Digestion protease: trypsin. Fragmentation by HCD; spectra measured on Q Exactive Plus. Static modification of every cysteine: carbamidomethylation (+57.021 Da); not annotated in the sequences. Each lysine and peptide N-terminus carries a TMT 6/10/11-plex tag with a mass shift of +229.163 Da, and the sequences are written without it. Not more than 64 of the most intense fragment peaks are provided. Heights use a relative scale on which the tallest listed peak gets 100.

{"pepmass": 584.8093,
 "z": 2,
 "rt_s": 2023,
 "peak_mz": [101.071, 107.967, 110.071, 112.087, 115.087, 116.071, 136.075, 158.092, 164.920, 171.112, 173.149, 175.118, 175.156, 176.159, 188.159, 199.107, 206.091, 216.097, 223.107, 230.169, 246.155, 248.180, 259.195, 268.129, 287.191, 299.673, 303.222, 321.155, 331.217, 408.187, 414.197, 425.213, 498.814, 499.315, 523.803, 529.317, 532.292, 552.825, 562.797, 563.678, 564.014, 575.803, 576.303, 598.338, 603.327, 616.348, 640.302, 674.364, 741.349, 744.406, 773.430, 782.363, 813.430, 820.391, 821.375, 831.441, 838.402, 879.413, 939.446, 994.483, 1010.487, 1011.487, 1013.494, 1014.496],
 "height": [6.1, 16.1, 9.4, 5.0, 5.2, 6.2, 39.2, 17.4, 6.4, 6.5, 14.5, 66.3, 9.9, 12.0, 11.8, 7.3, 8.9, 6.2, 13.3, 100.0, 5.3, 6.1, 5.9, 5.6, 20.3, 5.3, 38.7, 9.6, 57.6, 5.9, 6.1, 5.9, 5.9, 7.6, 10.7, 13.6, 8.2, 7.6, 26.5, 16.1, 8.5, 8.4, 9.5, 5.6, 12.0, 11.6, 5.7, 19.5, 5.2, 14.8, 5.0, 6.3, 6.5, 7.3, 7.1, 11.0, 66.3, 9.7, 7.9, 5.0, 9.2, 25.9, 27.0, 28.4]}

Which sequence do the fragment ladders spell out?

The precursor sits at m/z 584.8093 with charge 2+, so the neutral mass is 1167.604 Da.

Take water plus a proton (19.018) as the start and read the y series from the C-terminus:
y1 175.118: +156.100 = R
y3 425.213: +250.095 = tentatively S + Y, order unknown
y5 640.302: +215.089 = tentatively N + T, or Q + S, order unknown
y6 741.349: +101.047 = T
y7 838.402: +97.053 = P
Step from the final y ion to the whole peptide (MH+): 330.21 = T with the terminal +229.16

With a proton (1.007) as the starting point, the b ladder from the N-terminus reads:
b1 331.217: +330.210 = T with the terminal +229.16
b3 529.317: +198.100 = tentatively P + T, order unknown
b4 616.348: +87.031 = S
b5 744.406: +128.058 = Q
b6 831.441: +87.035 = S
(MH+ - H2O) less the final b ion: 319.16 = tentatively R + Y, order unknown

Across the two ladders, b 831.441 to the complement of y 175.118: 163.06 = Y

We match the spectrum to TPTSQSYR, calculated mass 1167.609 Da.

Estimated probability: 0.99
Peak identities:
230.169  cleaved tag
175.118  y1
838.402  y7
331.217  b1
136.075  immonium Y
303.222  a1
158.092  y1-NH3
744.406  b5
529.317  b3
616.348  b4
831.441  b6
321.155  y2-NH3
576.303  parent-H2O 2+ 13C
575.803  parent-H2O 2+
199.107  int. PT
820.391  y7-H2O
821.375  y7-NH3
171.112  int. PT-CO
813.430  b6-H2O
216.097  int. SQ
414.197  int. PTSQ
101.071  immonium Q
425.213  y3
408.187  y3-NH3
640.302  y5
598.338  b4-H2O
741.349  y6
112.087  immonium R-NH3